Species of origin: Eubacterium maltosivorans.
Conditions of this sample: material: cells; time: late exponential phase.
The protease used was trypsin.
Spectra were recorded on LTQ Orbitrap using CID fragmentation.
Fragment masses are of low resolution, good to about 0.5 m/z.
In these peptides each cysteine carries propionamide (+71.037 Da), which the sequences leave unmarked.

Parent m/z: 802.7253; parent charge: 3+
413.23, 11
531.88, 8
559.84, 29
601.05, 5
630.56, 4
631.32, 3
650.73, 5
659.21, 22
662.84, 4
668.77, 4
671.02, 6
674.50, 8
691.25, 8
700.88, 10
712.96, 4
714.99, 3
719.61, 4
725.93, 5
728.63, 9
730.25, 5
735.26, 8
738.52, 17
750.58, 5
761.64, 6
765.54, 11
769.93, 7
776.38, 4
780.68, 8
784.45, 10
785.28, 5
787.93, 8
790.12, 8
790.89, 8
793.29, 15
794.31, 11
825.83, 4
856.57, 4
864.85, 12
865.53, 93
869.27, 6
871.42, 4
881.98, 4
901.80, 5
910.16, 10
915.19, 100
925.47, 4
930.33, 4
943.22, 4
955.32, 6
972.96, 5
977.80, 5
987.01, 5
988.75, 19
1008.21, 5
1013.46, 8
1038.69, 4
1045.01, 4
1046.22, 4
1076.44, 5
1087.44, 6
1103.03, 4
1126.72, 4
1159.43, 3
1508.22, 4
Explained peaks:
- 413.23: b4-H2O
- 601.05: y11^2
- 659.21: b6-H2O or b12-H2O^2
- 700.88: y13^2
- 765.54: y14^2
- 865.53: y16^2
- 871.42: y8
- 915.19: y17^2
- 988.75: y18^2
- 1046.22: y19^2
Candidate: EGEDFVEAETVEEANKLLAQGK 0.90
Precursor error: -2.4 ppm; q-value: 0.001; Source protein: NAD(P)-dependent oxidoreductase (CPZ25_004675, A0A2A5TG94); Residues: 66-87; Organism: Eubacterium maltosivorans; Observed mass: 2405.154 Da; Residues whose order the peaks leave open: E1-E3, E7-A8, T10-V11, E12-A14, N15-K22